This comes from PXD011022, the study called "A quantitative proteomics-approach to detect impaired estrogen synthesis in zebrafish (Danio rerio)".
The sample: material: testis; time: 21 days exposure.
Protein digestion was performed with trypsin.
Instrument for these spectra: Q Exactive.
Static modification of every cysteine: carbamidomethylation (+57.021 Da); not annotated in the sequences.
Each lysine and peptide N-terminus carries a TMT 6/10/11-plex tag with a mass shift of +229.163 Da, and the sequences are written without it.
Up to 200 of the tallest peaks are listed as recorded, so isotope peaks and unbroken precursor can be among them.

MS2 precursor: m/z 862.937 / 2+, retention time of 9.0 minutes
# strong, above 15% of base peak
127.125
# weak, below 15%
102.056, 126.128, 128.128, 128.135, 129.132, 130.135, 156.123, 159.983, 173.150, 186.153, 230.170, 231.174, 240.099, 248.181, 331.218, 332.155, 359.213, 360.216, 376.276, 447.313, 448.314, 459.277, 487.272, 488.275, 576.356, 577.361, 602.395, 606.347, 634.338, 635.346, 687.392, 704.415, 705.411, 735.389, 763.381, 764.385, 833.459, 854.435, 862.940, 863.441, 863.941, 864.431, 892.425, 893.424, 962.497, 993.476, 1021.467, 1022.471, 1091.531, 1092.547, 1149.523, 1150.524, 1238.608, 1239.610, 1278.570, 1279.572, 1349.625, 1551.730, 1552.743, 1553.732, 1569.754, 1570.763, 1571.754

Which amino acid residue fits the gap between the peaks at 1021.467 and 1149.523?
The difference is 128.056, which corresponds to glutamine (Q), residue mass 128.059.

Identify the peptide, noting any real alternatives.
1) EQFEEEQEAK (99%)

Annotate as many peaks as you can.
127.13: reporter
230.17: whole tag
129.13: reporter
128.13: reporter
863.44: precursor²⁺+i
359.21: b1
862.94: precursor²⁺
487.27: b2
447.31: y2
376.28: y1
863.94: precursor²⁺+2i
331.22: a1
126.13: reporter
763.38: b4
892.43: b5
634.34: b3
1021.47: b6
1278.57: b8
576.36: y3
893.42: b5+i
704.42: y4
1022.47: b6+i
764.39: b4+i
864.43: a5
1149.52: b7
833.46: y5
231.17: whole tag+i
735.39: a4
1279.57: b8+i
606.35: a3
1150.52: b7+i
577.36: y3+i
962.50: y6
1238.61: y8
360.22: b1+i
128.14: reporter
459.28: a2
993.48: a6
488.28: b2+i
102.06: imm(E)
854.44: precursor-NH3²⁺
687.39: y4-NH3
635.35: b3+i
448.31: y2+i
130.14: reporter

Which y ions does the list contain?
y1, y2, y3, y4, y5, y6 and y8.

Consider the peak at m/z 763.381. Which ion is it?
The ion b4 accounts for m/z 763.381: the first 4 residues (EQFE), charge 1+.